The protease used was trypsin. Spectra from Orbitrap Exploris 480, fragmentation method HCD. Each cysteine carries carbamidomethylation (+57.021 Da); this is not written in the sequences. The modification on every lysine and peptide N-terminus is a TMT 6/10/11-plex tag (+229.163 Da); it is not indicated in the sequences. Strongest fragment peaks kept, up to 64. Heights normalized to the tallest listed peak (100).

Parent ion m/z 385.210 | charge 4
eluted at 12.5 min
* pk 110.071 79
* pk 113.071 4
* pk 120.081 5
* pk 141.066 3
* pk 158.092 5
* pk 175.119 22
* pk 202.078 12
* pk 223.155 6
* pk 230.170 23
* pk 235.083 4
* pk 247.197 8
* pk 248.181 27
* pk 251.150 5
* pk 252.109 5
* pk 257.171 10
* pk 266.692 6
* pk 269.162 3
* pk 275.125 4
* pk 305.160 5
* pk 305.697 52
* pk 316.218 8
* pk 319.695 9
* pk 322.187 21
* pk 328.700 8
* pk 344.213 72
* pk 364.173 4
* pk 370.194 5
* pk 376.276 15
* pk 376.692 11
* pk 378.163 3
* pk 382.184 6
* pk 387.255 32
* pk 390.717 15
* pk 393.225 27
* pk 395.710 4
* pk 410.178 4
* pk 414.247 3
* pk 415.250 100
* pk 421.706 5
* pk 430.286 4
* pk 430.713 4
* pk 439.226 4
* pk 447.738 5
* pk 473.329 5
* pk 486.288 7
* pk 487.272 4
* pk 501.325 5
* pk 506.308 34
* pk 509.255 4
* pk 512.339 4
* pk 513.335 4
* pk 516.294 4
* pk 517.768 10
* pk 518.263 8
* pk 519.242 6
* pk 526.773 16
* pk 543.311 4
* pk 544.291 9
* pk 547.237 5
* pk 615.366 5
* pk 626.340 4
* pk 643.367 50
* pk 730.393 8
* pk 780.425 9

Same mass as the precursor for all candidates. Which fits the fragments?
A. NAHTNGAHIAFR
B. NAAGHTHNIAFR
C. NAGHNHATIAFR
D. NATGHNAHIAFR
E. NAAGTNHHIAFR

Best fit: E

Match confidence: confident, 99%
Labelled peaks: 110.071 = immonium H; 120.081 = immonium F; 158.092 = y1-NH3; 175.119 = y1; 223.155 = HI-CO internal; 230.170 = tag ion; 251.150 = HI internal; 252.109 = NH internal; 275.125 = HH internal; 305.160 = y2-NH3; 316.218 = a1; 322.187 = y2; 344.213 = b1; 387.255 = a2; 390.717 = y6++; 393.225 = y3; 410.178 = GTNH internal; 415.250 = b2; 439.226 = b7-H2O++; 447.738 = y7++; 486.288 = b3; 506.308 = y4; 517.768 = y9-H2O++; 518.263 = y9-NH3++; 526.773 = y9++; 543.311 = b4; 626.340 = b5-H2O; 643.367 = y5; 780.425 = y6